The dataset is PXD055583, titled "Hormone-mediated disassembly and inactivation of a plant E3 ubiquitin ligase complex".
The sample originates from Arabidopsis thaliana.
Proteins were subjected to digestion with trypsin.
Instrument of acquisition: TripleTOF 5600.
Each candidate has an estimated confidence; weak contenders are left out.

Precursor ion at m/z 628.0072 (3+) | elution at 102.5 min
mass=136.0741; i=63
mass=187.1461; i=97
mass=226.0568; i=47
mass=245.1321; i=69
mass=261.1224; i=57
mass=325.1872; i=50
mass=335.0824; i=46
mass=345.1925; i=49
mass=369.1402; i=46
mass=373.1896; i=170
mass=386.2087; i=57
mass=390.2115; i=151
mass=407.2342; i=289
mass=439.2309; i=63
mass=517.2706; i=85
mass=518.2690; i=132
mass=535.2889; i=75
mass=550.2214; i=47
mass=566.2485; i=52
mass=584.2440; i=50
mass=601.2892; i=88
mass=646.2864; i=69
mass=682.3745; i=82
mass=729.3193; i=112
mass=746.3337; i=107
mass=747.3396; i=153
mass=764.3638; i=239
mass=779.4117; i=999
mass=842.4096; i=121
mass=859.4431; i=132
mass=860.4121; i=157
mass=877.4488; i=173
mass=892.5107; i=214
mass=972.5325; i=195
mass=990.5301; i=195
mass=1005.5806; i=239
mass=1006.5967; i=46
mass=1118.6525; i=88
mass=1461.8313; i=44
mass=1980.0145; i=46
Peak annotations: y3 +PYK 407.2342, y4 +Q 535.2889, y6 +PF 779.4117, y6^2+ 390.2115, y8 +LL 1005.5806, y9 +I 1118.6525, b4 386.2087, b6 +SQ 601.2892, b7 +Y 764.3638, b8 +I 877.4488, b9 +L 990.5301, y4-NH3 518.2690, b7-H2O 746.3337, b7-NH3 747.3396, b8-H2O 859.4431, b8-NH3 860.4121, b9-H2O 972.5325, a2 187.1461, internal PY 261.1224, internal PFQ 373.1896, imm Y 136.0741
Proposed peptides:
#1 TLGNSQYILLPFQPYK | 99%
Elemental formula: C90H136N20O24; Precursor mass error: -2.1 ppm; Intensity explained: 74%; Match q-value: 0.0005; Order not shown by the fragments: T1-N4, S5-Q6, P11-F12, P14-K16